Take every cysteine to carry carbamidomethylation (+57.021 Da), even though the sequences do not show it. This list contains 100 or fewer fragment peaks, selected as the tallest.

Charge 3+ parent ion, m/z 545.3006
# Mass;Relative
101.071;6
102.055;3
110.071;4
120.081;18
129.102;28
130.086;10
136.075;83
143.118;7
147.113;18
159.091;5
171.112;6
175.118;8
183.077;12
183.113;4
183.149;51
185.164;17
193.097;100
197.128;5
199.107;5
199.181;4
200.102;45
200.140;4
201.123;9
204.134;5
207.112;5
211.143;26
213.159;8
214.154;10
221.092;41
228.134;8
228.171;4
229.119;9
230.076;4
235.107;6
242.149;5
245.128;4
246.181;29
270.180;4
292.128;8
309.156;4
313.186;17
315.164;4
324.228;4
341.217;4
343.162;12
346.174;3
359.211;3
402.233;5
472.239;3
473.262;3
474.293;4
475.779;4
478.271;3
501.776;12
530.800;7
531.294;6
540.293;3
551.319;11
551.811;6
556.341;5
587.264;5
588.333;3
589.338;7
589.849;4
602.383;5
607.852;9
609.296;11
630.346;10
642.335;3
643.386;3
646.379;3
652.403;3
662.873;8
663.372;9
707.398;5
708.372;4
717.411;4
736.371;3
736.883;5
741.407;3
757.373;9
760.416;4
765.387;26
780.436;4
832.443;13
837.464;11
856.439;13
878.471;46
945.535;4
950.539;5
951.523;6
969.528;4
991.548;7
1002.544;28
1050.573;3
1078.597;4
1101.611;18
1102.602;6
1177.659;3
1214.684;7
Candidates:
#1 GYAQIVGIDDKLDVK - 0.99
Molecular formula: C73H120N18O24 | Cleavages seen: 12 of 14 | Protein match: VWFA domain-containing protein (MARPO_0130s0041, A0A2R6W8B6) | Species: Marchantia polymorpha | Observed mass: 1632.880 Da
Fragment annotation:
ion	m/z
imm Q	101.07
y1-H2O	129.10
y1-NH3	130.09
imm Y	136.08
y1	147.11
a2	193.10
b2	221.09
y2-H2O	228.17
y2	246.18
internal-IVG	270.18
b3	292.13
internal-AQI	313.19
internal-QIV	341.22
y6 2+	359.21
internal-IDDK	472.24
y8 2+	473.26
y4	474.29
y9 2+	501.78
y5	602.38
y11 2+	607.85
y12-H2O 2+	662.87
y12-NH3 2+	663.37
y13 2+	707.40
y6	717.41
y7	832.44
y9	1002.54
y10	1101.61
y11	1214.68

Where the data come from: The sample material stems from Marchantia polymorpha. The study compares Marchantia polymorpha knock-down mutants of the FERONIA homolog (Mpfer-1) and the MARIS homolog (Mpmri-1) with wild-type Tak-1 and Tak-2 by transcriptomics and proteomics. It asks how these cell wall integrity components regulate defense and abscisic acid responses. Digestion: trypsin. Tandem mass spectra were obtained on Q Exactive Plus by means of HCD fragmentation.